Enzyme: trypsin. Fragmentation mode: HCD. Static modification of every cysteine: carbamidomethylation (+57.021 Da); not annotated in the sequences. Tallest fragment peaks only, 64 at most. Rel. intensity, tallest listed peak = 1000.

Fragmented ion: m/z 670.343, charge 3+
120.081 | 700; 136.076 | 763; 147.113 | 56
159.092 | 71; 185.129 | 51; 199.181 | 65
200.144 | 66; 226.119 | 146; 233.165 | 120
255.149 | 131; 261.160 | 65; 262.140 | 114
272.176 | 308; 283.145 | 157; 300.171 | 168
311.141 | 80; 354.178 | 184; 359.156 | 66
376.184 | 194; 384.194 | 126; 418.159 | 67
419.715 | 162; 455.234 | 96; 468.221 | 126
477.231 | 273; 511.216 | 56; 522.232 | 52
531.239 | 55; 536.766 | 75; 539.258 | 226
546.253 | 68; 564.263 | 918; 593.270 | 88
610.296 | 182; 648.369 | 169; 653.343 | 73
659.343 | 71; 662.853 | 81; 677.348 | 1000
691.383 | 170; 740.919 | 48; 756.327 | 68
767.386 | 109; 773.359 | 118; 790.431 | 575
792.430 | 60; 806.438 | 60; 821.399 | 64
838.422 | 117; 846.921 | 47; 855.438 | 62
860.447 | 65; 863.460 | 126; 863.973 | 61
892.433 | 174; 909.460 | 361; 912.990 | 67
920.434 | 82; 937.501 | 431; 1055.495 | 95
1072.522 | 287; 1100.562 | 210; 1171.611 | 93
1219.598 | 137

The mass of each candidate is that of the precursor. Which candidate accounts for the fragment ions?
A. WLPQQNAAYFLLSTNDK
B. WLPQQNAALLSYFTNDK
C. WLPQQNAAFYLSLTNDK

The answer is WLPQQNAAYFLLSTNDK, option A. b and y ions that find a matching peak: 18 for A, 12 for B and 15 for C.

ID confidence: 0.99
Annotated peaks: 147.113 y1 | 262.140 y2 | 376.184 y3 | 477.231 y4 | 564.263 y5 | 677.348 y6 | 790.431 y7 | 937.501 y8 | 1100.562 y9 | 1171.611 y10 | 855.438 y15^2 | 300.171 b2 | 653.343 b5 | 767.386 b6 | 838.422 b7 | 909.460 b8 | 1072.522 b9 | 1219.598 b10 | 359.156 y3-17 | 546.253 y5-18 | 659.343 y6-18 | 846.921 y15-17^2 | 821.399 b7-17 | 892.433 b8-17 | 1055.495 b9-17 | 272.176 a2 | 226.119 int(PQ) | 233.165 int(FL-28) | 261.160 int(FL) | 283.145 int(YF-28) | 311.141 int(YF) | 354.178 int(PQQ) | 418.159 int(STND) | 468.221 int(PQQN) | 539.258 int(PQQNA) | 610.296 int(PQQNAA) | 120.081 F immonium | 136.076 Y immonium | 159.092 W immonium